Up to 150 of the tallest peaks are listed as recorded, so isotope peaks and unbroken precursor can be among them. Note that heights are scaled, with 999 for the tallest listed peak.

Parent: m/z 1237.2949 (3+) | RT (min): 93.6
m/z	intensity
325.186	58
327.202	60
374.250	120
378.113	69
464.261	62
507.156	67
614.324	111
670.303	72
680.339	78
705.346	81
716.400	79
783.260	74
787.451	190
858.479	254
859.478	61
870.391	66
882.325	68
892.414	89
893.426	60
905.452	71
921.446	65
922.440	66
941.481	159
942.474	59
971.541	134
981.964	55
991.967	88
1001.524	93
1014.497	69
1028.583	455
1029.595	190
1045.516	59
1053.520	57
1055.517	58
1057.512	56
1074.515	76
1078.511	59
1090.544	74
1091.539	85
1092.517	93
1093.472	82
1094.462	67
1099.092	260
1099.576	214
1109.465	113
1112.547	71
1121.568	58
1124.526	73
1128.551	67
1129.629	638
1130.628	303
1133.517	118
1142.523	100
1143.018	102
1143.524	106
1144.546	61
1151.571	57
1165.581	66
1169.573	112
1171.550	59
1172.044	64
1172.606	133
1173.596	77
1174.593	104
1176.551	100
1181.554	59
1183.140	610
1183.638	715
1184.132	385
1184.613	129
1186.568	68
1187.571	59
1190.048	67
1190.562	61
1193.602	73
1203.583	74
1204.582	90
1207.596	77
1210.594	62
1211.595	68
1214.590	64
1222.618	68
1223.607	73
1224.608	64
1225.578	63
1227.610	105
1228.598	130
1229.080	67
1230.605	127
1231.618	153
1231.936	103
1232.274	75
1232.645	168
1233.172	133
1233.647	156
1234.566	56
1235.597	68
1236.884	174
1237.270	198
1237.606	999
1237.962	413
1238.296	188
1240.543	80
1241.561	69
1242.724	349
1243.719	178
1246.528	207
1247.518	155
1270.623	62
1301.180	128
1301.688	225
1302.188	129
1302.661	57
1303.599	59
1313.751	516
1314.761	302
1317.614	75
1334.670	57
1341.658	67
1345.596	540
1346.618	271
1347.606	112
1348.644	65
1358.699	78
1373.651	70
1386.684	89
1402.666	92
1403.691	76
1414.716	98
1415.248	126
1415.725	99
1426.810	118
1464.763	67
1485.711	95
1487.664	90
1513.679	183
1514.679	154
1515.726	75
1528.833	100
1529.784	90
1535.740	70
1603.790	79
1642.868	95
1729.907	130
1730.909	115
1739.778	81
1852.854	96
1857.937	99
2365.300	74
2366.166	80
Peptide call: MMDEFEVNIHVPAPELQSDTIAITGLAANLDRAK
Confidence: 99%
Error: +3.7 ppm
Intensity explained: 48%
Cleavages seen: 22 of 33
Species: Mus musculus
Observed mass: 3708.863 Da
Identified fragments:
327.20 int VNI
374.25 y3+
378.11 b3+
464.26 int VNIH
507.16 b4+
670.30 int PELQSD
716.40 y6+
783.26 b6+
787.45 y7+
858.48 y8+
859.48 y8+ isotope
870.39 b15++
882.33 b7+
981.96 b17-H2O++
1028.58 y10+
1029.60 y10+ isotope
1099.09 y21++
1109.47 b9+
1129.63 y11+
1130.63 y11+ isotope
1133.52 b20-H2O++
1142.52 b20++
1143.02 b20++ isotope
1143.52 b20++ 2nd isotope
1183.14 y23++
1183.64 y23++ isotope
1184.13 y23++ 2nd isotope
1190.05 b21-H2O++
1193.60 y33+++
1225.58 b22-H2O++
1231.62 p-NH3+++
1234.57 b22++
1242.72 y12+
1243.72 y12+ isotope
1246.53 b10+
1301.18 y25++
1301.69 y25++ isotope
1302.19 y25++ 2nd isotope
1313.75 y13+
1314.76 y13+ isotope
1341.66 b24++
1345.60 b11+
1426.81 y14+
1513.68 b13+
1514.68 b13+ isotope
1528.83 y29++
1729.91 y17+
1730.91 y17+ isotope
1739.78 b15+
1852.85 b16+
2365.30 y23+

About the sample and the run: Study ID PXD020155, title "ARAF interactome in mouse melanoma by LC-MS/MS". The sample originates from Mus musculus. Sample details: strain: NRAS-mutated mouse melanoma cells; material: cultured melanoma cells; medium: HAM F-12 with 10% fetal bovine serum; extract: anti-ARAF immunoprecipitation, on-bead tryptic digest. Cleavage enzyme: trypsin. Which instrument and fragmentation? Q Exactive HF-X and HCD.